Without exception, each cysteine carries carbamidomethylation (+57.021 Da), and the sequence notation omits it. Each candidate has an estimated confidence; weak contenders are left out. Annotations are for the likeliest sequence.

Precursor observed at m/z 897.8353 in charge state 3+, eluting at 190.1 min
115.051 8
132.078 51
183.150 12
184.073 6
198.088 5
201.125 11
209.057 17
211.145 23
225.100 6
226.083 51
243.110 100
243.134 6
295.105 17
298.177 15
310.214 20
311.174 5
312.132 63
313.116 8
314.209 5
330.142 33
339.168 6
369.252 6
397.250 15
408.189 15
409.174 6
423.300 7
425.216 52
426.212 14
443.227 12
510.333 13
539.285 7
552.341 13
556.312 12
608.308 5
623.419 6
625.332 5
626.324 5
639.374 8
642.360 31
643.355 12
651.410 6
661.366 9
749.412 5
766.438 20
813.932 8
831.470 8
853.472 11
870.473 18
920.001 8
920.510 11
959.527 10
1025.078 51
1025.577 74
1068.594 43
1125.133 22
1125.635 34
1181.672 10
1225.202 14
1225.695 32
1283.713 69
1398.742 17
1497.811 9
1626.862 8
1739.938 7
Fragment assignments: 661.366: y5; 831.470: y7; 959.527: y8; 1283.713: y11; 642.360: y11++; 1398.742: y12; 1497.811: y13; 749.412: y13++; 1626.862: y14; 813.932: y14++; 1739.938: y15; 870.473: y15++; 920.001: y16++; 1025.078: y18++; 1068.594: y19++; 1125.133: y20++; 1181.672: y21++; 1225.202: y22++; 243.110: b2; 330.142: b3; 443.227: b4; 556.312: b5; 643.355: y5-H2O; 225.100: b2-H2O; 226.083: b2-NH3; 312.132: b3-H2O; 313.116: b3-NH3; 425.216: b4-H2O; 539.285: b5-NH3; 625.332: b6-H2O; 183.150: internal PL-CO; 201.125: internal SL; 211.145: internal PL; 243.134: internal LE; 298.177: internal LSP; 310.214: internal PLV; 314.209: internal SLL; 423.300: internal PLVL; 552.341: internal PLVLE; 651.410: internal PLVLEV; 920.510: y16++ 13C; 1025.577: y18++ 13C; 1125.635: y20++ 13C; 1225.695: y22++ 13C
Best hit: NQSLLSPLVLEVDPNIQAVRTQEK
Posterior probability: 0.99
Molecular formula: C117H199N33O39; Error: +8.8 ppm; Source protein: Keratin, type II cytoskeletal 8 (KRT8, P05787); Residues: 69-92; Organism: Homo sapiens; Neutral mass: 2690.484 Da

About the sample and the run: The sample was obtained from Homo sapiens. Experimental condition: method: Q Exactive, LC-MS/MS. Fragmentation was carried out by HCD.